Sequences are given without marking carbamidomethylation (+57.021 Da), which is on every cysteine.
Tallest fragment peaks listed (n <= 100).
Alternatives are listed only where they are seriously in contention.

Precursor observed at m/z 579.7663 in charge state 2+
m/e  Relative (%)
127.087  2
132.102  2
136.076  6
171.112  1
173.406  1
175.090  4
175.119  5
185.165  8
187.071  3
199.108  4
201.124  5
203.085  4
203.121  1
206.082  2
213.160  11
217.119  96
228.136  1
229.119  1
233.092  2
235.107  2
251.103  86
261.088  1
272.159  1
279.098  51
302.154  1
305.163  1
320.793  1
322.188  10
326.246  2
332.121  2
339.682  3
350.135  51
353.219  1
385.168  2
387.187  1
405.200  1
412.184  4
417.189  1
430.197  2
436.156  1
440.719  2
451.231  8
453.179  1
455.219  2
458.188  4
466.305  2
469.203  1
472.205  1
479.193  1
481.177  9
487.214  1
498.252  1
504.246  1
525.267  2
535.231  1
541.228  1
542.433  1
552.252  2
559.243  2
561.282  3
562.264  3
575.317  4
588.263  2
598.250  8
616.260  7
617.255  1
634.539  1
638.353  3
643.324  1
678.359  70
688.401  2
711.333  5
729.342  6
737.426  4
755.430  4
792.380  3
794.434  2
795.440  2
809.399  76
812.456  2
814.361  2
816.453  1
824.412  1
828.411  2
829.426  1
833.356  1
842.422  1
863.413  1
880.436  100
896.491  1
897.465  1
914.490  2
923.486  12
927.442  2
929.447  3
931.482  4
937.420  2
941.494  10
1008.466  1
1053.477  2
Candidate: DYAMVQEFR
ID confidence: 0.99
Also possible: nothing close
Modifications: none
Monoisotopic mass: 1157.5175 Da
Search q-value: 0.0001
Assignments:
* 136.076 = imm(Y)
* 175.090 = int. AM-28
* 175.119 = y1
* 203.085 = int. AM
* 228.136 = int. VQ
* 235.107 = int. YA
* 251.103 = a2
* 261.088 = b2-18
* 279.098 = b2
* 302.154 = int. AMV
* 305.163 = y2-17
* 322.188 = y2
* 332.121 = b3-18
* 339.682 = y5^2
* 350.135 = b3
* 405.200 = y6^2
* 440.719 = y7^2
* 451.231 = y3
* 453.179 = a4
* 481.177 = b4
* 504.246 = int. VQEF
* 561.282 = y4-18
* 562.264 = y4-17
* 678.359 = y5
* 809.399 = y6
* 863.413 = y7-17
* 880.436 = y7

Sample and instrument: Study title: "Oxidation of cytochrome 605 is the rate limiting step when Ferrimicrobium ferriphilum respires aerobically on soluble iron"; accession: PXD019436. The sample is from Ferrimicrobium acidiphilum DSM 19497. Digestion enzyme: trypsin. Acquired on Orbitrap Fusion with HCD.